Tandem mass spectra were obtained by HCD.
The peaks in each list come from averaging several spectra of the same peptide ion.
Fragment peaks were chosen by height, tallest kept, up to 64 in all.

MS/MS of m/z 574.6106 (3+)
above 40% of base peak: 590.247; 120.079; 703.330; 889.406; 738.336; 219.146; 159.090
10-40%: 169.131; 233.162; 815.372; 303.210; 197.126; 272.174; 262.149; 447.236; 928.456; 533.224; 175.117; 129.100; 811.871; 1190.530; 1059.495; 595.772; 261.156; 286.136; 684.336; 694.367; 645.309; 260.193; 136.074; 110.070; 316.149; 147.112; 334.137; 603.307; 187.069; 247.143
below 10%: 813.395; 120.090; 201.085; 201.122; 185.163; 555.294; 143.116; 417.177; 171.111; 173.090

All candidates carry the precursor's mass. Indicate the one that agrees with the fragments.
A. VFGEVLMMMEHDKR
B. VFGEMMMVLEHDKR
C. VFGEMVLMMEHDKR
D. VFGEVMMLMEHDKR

D.

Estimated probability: 0.99
Annotated peaks:
m/z 175.117: y1
m/z 303.210: y2
m/z 555.294: y4
m/z 684.336: y5
m/z 815.372: y6
m/z 928.456: y7
m/z 1059.495: y8
m/z 1190.530: y9
m/z 595.772: y9++
m/z 645.309: y10++
m/z 738.336: y12++
m/z 811.871: y13++
m/z 247.143: b2
m/z 219.146: a2
m/z 187.069: int. GE
m/z 286.136: int. GEV
m/z 334.137: int. FGE
m/z 417.177: int. GEVM
m/z 110.070: imm. H
m/z 120.079: imm. F